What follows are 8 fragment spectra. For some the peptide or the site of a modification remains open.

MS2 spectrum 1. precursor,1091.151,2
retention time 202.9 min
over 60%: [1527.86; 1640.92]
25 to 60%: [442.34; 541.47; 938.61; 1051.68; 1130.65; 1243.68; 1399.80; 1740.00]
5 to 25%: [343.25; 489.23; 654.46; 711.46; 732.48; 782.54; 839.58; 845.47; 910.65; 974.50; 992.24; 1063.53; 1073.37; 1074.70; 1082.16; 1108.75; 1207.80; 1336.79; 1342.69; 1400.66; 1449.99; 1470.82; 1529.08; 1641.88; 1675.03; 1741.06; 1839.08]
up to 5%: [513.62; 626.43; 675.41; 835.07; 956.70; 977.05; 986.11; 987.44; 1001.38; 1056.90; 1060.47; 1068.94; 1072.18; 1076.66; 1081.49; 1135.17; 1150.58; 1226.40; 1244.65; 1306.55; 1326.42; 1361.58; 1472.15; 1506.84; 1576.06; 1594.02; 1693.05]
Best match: [+229.1629]-LVVIGAGVIGVELGSVWQR
Assignment confidence: confident
Modifications: a TMT 6/10/11-plex tag on the N-terminus
Elemental formula: C98[13C]4H170N25[15N]O26
Cleavages seen: 16 of 18
Organism: Mus musculus
What each peak is: 343.25 is b1, 442.34 is b2, 489.23 is y3, 541.47 is b3, 626.43 is a4, 654.46 is b4, 675.41 is y5, 711.46 is b5, 732.48 is y6, 782.54 is b6, 839.58 is b7, 845.47 is y7, 910.65 is a8, 938.61 is b8, 974.50 is y8, 1051.68 is b9, 1082.16 is p-H2O^2, 1108.75 is b10, 1130.65 is y10, 1207.80 is b11, 1243.68 is y11, 1244.65 is y11+i, 1336.79 is b12, 1342.69 is y12, 1399.80 is y13, 1400.66 is y13+i, 1449.99 is b13, 1470.82 is y14, 1506.84 is b14, 1527.86 is y15, 1576.06 is b15-H2O, 1594.02 is b15, 1640.92 is y16, 1641.88 is y16+i, 1675.03 is b16-H2O, 1693.05 is b16, 1740.00 is y17, 1741.06 is y17+i, 1839.08 is y18

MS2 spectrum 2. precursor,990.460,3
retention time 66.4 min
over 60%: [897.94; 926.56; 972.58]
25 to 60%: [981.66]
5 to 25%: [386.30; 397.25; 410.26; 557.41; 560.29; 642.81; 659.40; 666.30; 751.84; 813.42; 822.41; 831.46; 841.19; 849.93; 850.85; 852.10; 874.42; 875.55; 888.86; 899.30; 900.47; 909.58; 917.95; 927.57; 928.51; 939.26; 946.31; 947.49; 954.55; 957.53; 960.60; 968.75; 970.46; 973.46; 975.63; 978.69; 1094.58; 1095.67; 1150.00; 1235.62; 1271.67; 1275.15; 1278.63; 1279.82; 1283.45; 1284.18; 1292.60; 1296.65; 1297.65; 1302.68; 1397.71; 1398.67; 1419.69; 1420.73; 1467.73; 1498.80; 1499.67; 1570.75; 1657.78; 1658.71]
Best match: [+229.1629]-AGGVEQEQNEPVAEGTESQENGNPGGR
Assignment confidence: probable
Modifications: a TMT 6/10/11-plex tag on the N-terminus
Elemental formula: C116[13C]4H190N37[15N]O50
Cleavages seen: 7 of 26
Organism: Mus musculus
What each peak is: 386.30 is y4, 397.25 is b3-H2O, 557.41 is y6, 642.81 is y13-H2O^2, 751.84 is y15^2, 849.93 is y17^2, 1150.00 is b20^2, 1235.62 is b22^2, 1271.67 is b10, 1292.60 is b23^2, 1297.65 is y25-H2O^2, 1302.68 is y13, 1467.73 is b12

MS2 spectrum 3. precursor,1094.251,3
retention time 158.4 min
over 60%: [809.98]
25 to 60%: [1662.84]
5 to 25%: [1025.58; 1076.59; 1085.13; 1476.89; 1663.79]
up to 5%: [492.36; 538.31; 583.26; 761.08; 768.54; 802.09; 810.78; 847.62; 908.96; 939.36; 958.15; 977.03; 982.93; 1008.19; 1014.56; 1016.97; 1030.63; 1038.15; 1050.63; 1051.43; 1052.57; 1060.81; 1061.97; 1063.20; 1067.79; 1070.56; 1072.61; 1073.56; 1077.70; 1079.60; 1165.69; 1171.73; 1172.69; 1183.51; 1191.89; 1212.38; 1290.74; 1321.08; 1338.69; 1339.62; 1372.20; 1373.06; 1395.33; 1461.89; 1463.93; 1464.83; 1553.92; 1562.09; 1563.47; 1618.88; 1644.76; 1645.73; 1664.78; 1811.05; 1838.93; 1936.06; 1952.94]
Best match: [+229.1629]-VYIYLQRPAGIDPTPTLTLTGQDEFSR
Assignment confidence: probable
Modifications: a TMT 6/10/11-plex tag on the N-terminus
Elemental formula: C146[13C]4H235N36[15N]O45
Cleavages seen: 10 of 26
Organism: Mus musculus
What each peak is: 492.36 is b2, 538.31 is y4, 768.54 is b4, 809.98 is b12^2, 908.96 is b14^2, 1052.57 is y9, 1165.69 is b7, 1171.73 is b19^2, 1372.20 is b23^2, 1395.33 is y25^2, 1464.83 is y13, 1476.89 is y26^2, 1553.92 is b26^2, 1618.88 is b12, 1662.84 is y15, 1663.79 is y15+i

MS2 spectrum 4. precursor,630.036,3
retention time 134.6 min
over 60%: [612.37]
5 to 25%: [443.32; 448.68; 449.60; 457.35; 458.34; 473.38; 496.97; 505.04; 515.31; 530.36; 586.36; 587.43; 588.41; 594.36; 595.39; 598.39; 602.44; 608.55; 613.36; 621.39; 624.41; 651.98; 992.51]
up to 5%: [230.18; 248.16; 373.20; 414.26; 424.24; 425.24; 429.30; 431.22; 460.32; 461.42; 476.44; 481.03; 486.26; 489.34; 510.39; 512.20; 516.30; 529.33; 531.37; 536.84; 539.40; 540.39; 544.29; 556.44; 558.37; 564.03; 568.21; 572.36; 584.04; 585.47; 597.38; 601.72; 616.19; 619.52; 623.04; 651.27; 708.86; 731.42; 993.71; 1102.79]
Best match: [+229.1629]-GYTQELAPLVNPK[+229.1629]
Assignment confidence: probable
Modifications: a TMT 6/10/11-plex tag on the N-terminus and a TMT 6/10/11-plex tag on K13
Elemental formula: C81[13C]8H144N18[15N]2O24
Cleavages seen: 3 of 12
Organism: Mus musculus
What each peak is: 448.68 is y6^2, 473.38 is y2, 496.97 is b7^2, 587.43 is y3, 588.41 is y3+i, 992.51 is b7, 993.71 is b7+i

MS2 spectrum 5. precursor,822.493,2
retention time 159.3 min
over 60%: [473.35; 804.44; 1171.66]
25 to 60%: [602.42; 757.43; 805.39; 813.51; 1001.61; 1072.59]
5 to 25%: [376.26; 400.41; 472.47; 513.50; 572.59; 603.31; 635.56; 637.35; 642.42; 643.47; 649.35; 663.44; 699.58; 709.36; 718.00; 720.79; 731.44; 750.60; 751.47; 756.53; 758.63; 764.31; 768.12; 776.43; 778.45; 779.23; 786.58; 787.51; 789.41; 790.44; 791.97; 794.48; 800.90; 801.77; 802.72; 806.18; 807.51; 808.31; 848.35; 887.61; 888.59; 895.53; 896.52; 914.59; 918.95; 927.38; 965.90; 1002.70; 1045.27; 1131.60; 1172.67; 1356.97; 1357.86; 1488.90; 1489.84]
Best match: [+229.1629]-AVIEDMLAVPK[+229.1629]
Assignment confidence: confident
Modifications: a TMT 6/10/11-plex tag on the N-terminus and a TMT 6/10/11-plex tag on K11
Elemental formula: C69[13C]8H132N14[15N]2O20S
Cleavages seen: 9 of 10
Organism: Mus musculus
What each peak is: 376.26 is y1, 400.41 is b2, 473.35 is y2, 513.50 is b3, 572.59 is y3, 642.42 is b4, 643.47 is y4, 663.44 is y10-H2O^2, 756.53 is y5, 757.43 is b5, 758.63 is b5+i, 813.51 is p-H2O^2, 887.61 is y6, 1001.61 is b7, 1072.59 is b8, 1131.60 is y8, 1171.66 is b9, 1172.67 is b9+i

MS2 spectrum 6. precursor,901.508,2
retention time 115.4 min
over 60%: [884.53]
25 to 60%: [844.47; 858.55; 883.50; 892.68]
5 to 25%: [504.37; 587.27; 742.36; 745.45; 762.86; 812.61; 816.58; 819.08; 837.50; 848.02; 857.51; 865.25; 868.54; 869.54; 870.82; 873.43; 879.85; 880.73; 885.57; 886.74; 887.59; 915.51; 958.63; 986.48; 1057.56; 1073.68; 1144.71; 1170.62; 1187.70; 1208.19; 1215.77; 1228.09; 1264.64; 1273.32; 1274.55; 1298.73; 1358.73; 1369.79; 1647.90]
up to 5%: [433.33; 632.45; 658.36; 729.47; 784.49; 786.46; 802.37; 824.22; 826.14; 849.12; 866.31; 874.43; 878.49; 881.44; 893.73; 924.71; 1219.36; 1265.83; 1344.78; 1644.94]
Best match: [+229.1629]-DLEAADAAALQAGK[+229.1629]
Assignment confidence: confident
Modifications: a TMT 6/10/11-plex tag on the N-terminus and a TMT 6/10/11-plex tag on K14
Elemental formula: C72[13C]8H134N18[15N]2O26
Cleavages seen: 11 of 13
Organism: Mus musculus
What each peak is: 433.33 is y2, 504.37 is y3, 587.27 is b3, 632.45 is y4, 658.36 is b4, 729.47 is b5, 745.45 is y5, 816.58 is y6, 844.47 is b6, 869.54 is y7-H2O, 887.59 is y7, 892.68 is p-H2O^2, 915.51 is b7, 958.63 is y8, 986.48 is b8, 1057.56 is b9, 1073.68 is y9, 1144.71 is y10, 1170.62 is b10, 1215.77 is y11, 1298.73 is b11, 1344.78 is y12, 1369.79 is b12

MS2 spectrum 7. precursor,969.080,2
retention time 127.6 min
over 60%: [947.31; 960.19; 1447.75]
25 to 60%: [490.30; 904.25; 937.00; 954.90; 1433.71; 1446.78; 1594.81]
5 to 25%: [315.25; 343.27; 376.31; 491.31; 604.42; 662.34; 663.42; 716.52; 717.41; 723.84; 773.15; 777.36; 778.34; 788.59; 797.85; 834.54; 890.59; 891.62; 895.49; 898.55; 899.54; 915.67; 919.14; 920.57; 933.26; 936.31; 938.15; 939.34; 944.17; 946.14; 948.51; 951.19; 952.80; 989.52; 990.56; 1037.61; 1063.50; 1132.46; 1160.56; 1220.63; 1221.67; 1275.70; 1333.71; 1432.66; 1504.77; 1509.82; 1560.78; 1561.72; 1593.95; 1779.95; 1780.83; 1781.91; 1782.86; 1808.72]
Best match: [+229.1629]-NLFIFENLIDLK[+229.1629]
Assignment confidence: possible
What each peak is: 376.31 is y1, 788.59 is y11-H2O^2, 797.85 is y11^2, 960.19 is p-H2O^2, 1220.63 is y8 or b8, 1333.71 is y9 or b9, 1561.72 is b11, 1593.95 is y11

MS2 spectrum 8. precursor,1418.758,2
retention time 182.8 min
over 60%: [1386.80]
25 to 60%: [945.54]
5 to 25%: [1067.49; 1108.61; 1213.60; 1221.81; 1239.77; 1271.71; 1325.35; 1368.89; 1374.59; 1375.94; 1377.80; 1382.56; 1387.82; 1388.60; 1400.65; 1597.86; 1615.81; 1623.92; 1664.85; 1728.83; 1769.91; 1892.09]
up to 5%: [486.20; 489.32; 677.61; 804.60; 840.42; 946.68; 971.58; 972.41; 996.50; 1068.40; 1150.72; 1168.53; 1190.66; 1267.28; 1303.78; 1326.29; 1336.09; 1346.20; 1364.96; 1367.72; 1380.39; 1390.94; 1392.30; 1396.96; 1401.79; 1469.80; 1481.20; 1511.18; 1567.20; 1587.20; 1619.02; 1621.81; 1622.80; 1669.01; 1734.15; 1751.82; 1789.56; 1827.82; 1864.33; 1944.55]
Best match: [+229.1629]-FISGSM[+15.9949]AGATAQTFIYPMEVLK[+229.1629]
Assignment confidence: probable
Modifications: a TMT 6/10/11-plex tag on the N-terminus, oxidation on M6 and a TMT 6/10/11-plex tag on K22
Elemental formula: C124[13C]8H208N26[15N]2O36S2
Cleavages seen: 10 of 21
Organism: Mus musculus
What each peak is: 489.32 is y2, 840.42 is a6, 945.54 is y6, 946.68 is y6+i, 996.50 is b8, 1067.49 is b9, 1068.40 is b9+i, 1108.61 is y7, 1168.53 is b10, 1221.81 is y8 or y21-H2O^2, 1367.72 is b12, 1368.89 is y9, 1469.80 is y10, 1597.86 is y11, 1615.81 is b14, 1669.01 is y12, 1728.83 is b15, 1769.91 is y13, 1892.09 is b16

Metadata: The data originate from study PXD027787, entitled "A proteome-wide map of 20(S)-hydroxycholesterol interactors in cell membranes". Organism: Mus musculus. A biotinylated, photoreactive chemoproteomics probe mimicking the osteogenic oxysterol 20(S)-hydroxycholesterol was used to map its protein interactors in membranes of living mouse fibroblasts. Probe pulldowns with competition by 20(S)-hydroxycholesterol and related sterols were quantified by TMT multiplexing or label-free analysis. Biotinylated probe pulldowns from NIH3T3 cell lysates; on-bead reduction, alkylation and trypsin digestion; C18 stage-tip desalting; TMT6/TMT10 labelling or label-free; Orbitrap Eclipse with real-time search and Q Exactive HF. Conditions of this sample: strain: NIH3T3; material: cell lysate; extract: biotinylated 20(S)-hydroxycholesterol probe pulldown; method: TMT6plex labelling, real-time search. Proteolytic enzyme: trypsin. Precursor fragmentation: CID. Fragment m/z values are accurate only to about 0.5.